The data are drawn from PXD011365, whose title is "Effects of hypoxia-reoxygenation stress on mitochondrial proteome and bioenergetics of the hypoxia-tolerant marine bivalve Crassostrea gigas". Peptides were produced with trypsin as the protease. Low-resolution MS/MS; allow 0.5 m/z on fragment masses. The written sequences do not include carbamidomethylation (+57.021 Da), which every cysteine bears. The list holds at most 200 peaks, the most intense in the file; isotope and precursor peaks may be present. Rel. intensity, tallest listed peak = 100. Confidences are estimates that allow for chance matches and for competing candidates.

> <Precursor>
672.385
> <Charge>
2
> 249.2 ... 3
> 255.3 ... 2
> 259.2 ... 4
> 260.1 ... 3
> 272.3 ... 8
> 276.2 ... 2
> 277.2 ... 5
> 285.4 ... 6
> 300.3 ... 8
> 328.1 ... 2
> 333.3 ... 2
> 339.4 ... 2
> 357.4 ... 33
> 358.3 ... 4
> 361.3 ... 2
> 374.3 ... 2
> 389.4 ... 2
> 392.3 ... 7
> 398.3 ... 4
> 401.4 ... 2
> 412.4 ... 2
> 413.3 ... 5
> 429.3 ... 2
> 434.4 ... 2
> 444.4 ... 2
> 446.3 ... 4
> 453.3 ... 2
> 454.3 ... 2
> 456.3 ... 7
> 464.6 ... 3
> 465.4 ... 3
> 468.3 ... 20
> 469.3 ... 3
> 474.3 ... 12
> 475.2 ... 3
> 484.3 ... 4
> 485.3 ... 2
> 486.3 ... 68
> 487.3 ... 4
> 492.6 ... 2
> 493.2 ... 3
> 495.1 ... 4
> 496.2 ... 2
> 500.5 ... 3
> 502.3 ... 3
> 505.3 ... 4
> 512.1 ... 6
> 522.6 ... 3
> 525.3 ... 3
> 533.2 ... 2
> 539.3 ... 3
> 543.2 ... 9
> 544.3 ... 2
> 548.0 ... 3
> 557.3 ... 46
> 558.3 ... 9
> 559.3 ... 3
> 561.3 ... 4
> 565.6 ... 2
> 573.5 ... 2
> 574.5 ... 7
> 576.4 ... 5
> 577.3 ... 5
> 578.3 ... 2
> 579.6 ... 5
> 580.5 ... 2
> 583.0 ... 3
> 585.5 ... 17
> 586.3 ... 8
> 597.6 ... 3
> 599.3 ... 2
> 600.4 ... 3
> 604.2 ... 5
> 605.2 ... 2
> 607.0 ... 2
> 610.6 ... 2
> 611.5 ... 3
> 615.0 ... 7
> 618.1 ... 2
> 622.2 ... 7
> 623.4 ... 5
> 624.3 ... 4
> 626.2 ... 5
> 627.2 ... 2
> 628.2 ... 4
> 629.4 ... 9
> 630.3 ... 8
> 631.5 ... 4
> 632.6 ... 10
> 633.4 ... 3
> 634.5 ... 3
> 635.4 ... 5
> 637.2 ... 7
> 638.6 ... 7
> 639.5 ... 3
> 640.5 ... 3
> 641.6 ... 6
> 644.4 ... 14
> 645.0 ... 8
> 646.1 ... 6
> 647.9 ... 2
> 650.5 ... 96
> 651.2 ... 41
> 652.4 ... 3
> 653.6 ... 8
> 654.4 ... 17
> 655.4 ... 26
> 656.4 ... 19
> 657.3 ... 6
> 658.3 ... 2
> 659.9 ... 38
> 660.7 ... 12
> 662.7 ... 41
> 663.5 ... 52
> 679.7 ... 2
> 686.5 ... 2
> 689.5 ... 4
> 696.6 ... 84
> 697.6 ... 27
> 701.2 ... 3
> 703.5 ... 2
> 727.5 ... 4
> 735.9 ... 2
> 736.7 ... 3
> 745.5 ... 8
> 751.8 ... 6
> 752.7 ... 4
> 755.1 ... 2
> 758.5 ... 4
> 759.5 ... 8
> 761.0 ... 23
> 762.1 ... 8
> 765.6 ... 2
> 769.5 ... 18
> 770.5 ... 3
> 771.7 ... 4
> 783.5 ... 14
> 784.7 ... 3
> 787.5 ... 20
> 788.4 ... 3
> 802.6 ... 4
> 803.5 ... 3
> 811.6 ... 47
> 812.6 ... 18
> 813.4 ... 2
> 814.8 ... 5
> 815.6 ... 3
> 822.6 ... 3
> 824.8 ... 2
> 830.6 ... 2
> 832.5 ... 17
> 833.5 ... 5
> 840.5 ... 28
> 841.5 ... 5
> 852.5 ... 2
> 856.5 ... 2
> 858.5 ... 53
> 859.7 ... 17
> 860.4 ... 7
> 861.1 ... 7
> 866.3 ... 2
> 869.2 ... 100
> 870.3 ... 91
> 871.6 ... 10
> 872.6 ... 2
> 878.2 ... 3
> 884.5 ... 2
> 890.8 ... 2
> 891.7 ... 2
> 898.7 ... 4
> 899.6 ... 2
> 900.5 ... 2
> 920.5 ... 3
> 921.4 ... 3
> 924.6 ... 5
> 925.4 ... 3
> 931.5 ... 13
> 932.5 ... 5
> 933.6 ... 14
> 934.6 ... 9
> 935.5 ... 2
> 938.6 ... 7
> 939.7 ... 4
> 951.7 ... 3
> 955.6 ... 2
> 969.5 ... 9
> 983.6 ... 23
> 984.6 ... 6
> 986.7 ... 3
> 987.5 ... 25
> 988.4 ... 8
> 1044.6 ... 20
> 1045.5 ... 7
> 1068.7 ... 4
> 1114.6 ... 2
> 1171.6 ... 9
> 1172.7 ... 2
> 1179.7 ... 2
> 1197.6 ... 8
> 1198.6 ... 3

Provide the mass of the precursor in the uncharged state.
(m/z − 1.00728) × 2 = 1342.755 Da.

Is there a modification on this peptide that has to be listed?
No, there is none to report.

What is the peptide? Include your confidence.
* ATGMLSLLAEPLK (confidence 99%)

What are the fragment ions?
357.4 (y3), 358.3 (y3 iso1), 468.3 (y4-H2O), 474.3 (b5), 475.2 (b5 iso1), 486.3 (y4), 487.3 (y4 iso1), 543.2 (b6-H2O), 544.3 (b6-H2O iso1), 557.3 (y5), 558.3 (y5 iso1), 561.3 (b6), 663.5 (precursor-H2O++), 769.5 (b8-H2O), 770.5 (b8-H2O iso1), 783.5 (y7), 784.7 (y7 iso1), 787.5 (b8), 788.4 (b8 iso1), 840.5 (b9-H2O), 841.5 (b9-H2O iso1), 852.5 (y8-H2O), 858.5 (b9), 969.5 (b10-H2O), 983.6 (y9), 984.6 (y9 iso1), 987.5 (b10), 988.4 (b10 iso1), 1114.6 (y10), 1171.6 (y11), 1172.7 (y11 iso1), 1197.6 (b12), 1198.6 (b12 iso1)